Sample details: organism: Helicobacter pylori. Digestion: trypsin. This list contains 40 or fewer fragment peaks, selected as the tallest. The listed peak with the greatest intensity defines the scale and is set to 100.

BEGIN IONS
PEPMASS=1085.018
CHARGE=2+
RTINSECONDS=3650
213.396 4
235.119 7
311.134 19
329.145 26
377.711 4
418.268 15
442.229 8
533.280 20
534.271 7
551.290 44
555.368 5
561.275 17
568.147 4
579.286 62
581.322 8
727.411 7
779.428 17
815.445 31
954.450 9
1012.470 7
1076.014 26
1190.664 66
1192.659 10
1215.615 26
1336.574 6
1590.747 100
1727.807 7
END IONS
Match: EAQLHPYDGQTNPHYTGLK (very likely, 90%)
Formula: C96H141N27O31
Theoretical neutral mass: 2168.0287 Da
Explained intensity: 73%
Backbone bonds with an ion: 7 of 18
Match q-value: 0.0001
Protein match: Nickel-dependent hydrogenase large subunit (F7218_07490, A0A7K1P1Y1)
Location: 333-351
Observed mass: 2168.021 Da
Order not shown by the fragments: E1-Q3, P6-D8, G9-N12, P13-H14, T16-K19
Ion assignments: 235.119 = HP internal | 311.134 = b3-H2O | 329.145 = b3 | 418.268 = y4 | 442.229 = b4 | 551.290 = a5 | 561.275 = b5-H2O | 579.286 = b5 | 581.322 = y5 | 815.445 = y7 | 954.450 = b8 | 1076.014 = precursor-H2O++ | 1215.615 = y11 | 1336.574 = b12-H2O | 1590.747 = y14 | 1727.807 = y15